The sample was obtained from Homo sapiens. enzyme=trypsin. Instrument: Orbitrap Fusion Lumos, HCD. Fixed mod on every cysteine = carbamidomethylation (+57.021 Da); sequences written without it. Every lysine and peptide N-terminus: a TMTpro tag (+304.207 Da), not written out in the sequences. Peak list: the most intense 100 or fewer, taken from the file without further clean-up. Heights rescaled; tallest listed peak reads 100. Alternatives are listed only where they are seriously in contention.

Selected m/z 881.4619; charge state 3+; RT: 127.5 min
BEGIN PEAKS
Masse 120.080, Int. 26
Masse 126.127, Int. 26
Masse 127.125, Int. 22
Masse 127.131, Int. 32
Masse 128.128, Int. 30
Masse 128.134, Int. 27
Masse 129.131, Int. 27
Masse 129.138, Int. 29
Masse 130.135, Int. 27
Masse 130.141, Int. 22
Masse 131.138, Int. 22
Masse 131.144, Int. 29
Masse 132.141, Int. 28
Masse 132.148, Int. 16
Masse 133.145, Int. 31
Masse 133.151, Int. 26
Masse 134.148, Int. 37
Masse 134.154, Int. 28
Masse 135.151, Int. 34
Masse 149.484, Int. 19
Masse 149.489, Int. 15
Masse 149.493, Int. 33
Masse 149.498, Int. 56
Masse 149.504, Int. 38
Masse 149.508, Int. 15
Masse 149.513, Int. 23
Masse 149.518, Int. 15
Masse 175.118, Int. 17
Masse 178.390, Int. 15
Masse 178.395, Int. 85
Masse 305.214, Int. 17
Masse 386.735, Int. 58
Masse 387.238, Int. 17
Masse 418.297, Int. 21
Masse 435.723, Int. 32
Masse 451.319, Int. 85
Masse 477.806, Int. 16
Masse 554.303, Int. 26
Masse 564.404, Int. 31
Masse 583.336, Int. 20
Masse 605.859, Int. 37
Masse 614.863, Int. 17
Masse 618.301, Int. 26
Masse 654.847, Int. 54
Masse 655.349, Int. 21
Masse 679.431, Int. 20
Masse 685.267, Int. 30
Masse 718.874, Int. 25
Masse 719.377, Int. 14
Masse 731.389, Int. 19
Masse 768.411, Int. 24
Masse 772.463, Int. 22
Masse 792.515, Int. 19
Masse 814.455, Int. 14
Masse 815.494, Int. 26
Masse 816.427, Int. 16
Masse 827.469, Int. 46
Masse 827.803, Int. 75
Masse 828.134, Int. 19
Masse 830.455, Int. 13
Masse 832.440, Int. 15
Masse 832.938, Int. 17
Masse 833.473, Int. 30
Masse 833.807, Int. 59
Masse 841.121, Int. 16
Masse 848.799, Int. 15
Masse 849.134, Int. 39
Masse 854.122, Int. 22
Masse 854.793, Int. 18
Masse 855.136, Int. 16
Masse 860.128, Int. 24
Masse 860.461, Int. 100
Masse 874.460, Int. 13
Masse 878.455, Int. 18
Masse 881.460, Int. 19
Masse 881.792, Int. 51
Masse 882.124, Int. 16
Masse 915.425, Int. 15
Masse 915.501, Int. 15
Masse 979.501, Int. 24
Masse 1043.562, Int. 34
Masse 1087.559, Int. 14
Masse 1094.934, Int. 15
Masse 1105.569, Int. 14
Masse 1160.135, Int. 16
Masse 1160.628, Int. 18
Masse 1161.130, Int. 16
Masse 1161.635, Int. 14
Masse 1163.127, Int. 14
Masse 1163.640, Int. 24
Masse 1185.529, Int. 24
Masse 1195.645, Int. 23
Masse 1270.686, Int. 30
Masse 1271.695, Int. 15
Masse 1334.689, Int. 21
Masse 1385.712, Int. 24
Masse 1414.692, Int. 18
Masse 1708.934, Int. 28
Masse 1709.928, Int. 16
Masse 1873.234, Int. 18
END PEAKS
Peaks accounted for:
386.735 b4-H3PO4 2+
654.847 b8 2+
881.792 parent 3+ M+1
849.134 parent-H3PO4 3+ M+1
605.859 b8-H3PO4 2+
134.148 reporter
1043.562 y9-CH4SO
135.151 reporter
435.723 b4 2+
127.131 reporter
133.145 reporter
128.128 reporter
1270.686 y11-CH4SO
131.144 reporter
129.138 reporter
134.154 reporter
1708.934 y15-CH4SO
132.141 reporter
129.131 reporter
128.134 reporter
130.135 reporter
554.303 y5-CH4SO
618.301 y5
126.127 reporter
120.080 immonium F
133.151 reporter
718.874 b9 2+
1385.712 y12-CH4SO
768.411 b10 2+
860.128 parent-CH4SO 3+
979.501 y8
131.138 reporter
772.463 b4-H3PO4
127.125 reporter
130.141 reporter
655.349 b8 2+ M+1
1334.689 y11
418.297 b1
731.389 y6
881.460 parent 3+
878.455 y7
175.118 y1
832.938 b11 2+ M+1
305.214 cleaved tag
387.238 b4-H3PO4 2+ M+1
132.148 reporter
1709.928 y15-CH4SO M+1
882.124 parent 3+ M+2
832.440 b11 2+
915.501 y8-CH4SO
848.799 parent-H3PO4 3+
1271.695 y11-CH4SO M+1
814.455 y7-CH4SO
719.377 b9 2+ M+1
Proposed peptide: IERS[+79.9663]PLLDQVQTFLPQM[+15.9949]AR (very high, 99%)
Molecular formula: C107[13C]7H190N29[15N]2O36PS; Monoisotopic mass: 2641.3624 Da; Error: +0.6 ppm; Intensity explained: 52%; Bond coverage: 10 of 18; Protein: NOP protein chaperone 1 (NOPCHAP1, Q8N5I9); Residues: 63-81; Taxon: Homo sapiens; Observed mass: 2641.364 Da